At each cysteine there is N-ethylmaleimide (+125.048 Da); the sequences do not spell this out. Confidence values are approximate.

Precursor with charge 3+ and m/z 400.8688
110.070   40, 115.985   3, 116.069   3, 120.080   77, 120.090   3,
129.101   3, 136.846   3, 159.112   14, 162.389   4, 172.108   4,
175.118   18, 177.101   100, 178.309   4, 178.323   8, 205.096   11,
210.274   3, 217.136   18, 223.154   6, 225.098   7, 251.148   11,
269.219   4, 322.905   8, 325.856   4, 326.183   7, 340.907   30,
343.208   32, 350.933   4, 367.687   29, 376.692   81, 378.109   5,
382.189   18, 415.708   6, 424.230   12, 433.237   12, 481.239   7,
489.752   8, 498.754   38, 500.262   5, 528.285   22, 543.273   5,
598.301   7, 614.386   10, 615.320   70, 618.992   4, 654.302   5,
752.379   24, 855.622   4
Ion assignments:
mz,ion
110.070,immonium H
120.080,immonium F
172.108,y3^2+
175.118,y1
177.101,a2
205.096,b2
223.154,internal LH-CO
225.098,internal HS
251.148,internal LH
326.183,y3-NH3
343.208,y3
367.687,y7-H2O^2+
376.692,y7^2+
382.189,internal MLH
424.230,y8-H2O^2+
433.237,y8^2+
489.752,y9-H2O^2+
498.754,y9^2+
528.285,y5
598.301,y6-NH3
615.320,y6
752.379,y7
Best candidate: GFMLHSGQPAR, 0.99
Mods: none
Chemical formula: C52H81N17O14S
Monoisotopic mass: 1199.5870 Da
Matched intensity: 79%
Bonds covered: 7 of 10
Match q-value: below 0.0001
Neutral mass: 1199.585 Da
Peptide ends: one end was not made by the enzyme

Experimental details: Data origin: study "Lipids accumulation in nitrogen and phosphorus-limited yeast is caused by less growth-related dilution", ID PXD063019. Species listed for the study: Yarrowia lipolytica and Rhodotorula toruloides. Recorded for this sample: strain: IFO0880; material: cells; method: label-free data-dependent acquisition, Orbitrap Fusion Lumos. Protease for the digest: trypsin. The technique used to fragment the peptides was HCD.